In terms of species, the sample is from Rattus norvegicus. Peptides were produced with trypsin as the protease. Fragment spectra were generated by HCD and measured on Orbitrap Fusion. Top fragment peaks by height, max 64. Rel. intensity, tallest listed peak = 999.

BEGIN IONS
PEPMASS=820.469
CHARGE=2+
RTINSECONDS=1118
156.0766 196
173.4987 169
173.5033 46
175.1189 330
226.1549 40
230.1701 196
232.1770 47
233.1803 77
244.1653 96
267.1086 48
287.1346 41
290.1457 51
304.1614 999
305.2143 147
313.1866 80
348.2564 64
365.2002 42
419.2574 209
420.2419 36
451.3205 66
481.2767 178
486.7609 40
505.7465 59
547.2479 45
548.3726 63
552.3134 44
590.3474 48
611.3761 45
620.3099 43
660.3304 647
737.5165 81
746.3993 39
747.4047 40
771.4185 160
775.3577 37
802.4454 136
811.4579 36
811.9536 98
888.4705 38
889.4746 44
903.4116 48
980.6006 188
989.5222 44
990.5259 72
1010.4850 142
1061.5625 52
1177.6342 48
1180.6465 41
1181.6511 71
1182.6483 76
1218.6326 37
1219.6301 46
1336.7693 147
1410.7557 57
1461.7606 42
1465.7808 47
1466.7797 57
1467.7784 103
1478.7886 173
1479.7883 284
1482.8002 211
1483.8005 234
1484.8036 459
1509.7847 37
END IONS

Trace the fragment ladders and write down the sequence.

A precursor at m/z 820.469 with charge 2+ means a neutral mass of 1638.923 Da.

y series, C-terminal end first, starting from the mass of water plus a proton (19.018):
y1 175.1189: +156.1011 = R
y2 304.1614: +129.0425 = E
y4 547.2479: +243.0865 = possibly D + Q, or E + N, or G + W (order not shown)
y5 660.3304: +113.0825 = L/I
y6 775.3577: +115.0273 = D
y7 903.4116: +128.0539 = Q
What is left from the last y ion to MH+: 736.52 = K(+304.21) with the terminal +304.21

Starting from a proton (1.007), the b series reads from the N-terminus:
b1 737.5165: +736.5092 = K(+304.21) with the terminal +304.21
b3 980.6006: +243.0841 = possibly D + Q, or E + N, or G + W (order not shown)
b? 1336.7693: +356.1687 = a stretch that the mass alone does not identify
Remaining mass between the last b ion and MH+ - H2O: 285.15 = possibly E + R, or V + W (order not shown)

Together the steps give [TMTpro]-K[TMTpro]QDL[243.0865]ER, with each open stretch written as its mass. L stands for leucine or isoleucine, which have the same mass.

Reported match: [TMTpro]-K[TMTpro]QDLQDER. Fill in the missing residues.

The gap of 243.0865 is QD, calculated 243.086.
Peptide mass: 1638.919 Da (calculated).

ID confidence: 99%
Annotated peaks:
175.1189 y1
287.1346 y2-NH3
304.1614 y2
305.2143 cleaved tag
547.2479 y4
611.3761 b5^2+
660.3304 y5
737.5165 b1
775.3577 y6
811.4579 p-H2O^2+
811.9536 p-NH3^2+
903.4116 y7
980.6006 b3
1336.7693 b6